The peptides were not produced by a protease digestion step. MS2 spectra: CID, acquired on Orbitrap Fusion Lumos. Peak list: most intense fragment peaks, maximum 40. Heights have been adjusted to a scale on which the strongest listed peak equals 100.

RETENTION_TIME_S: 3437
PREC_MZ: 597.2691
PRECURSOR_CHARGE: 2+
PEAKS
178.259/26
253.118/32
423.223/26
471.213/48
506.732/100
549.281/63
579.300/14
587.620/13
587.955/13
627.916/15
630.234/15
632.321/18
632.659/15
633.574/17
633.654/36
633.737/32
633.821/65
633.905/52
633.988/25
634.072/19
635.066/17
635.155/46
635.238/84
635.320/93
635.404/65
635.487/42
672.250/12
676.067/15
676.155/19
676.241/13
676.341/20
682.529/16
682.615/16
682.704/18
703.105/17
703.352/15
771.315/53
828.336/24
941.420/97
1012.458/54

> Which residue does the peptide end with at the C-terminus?
Tyrosine, symbol Y.

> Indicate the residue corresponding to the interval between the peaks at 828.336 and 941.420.
The match is leucine or isoleucine (L/I): gap 113.084, residue mass 113.084.

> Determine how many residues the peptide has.
Residue count: 11.

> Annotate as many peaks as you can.
y2 +AY (253.12), y4 +GL (423.22), b6 (672.25), b7 +V (771.32), b8 +G (828.34), b9 +L (941.42), b10 +A (1012.46)

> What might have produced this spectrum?
QTDDPDVGLAY
Assignment confidence: very high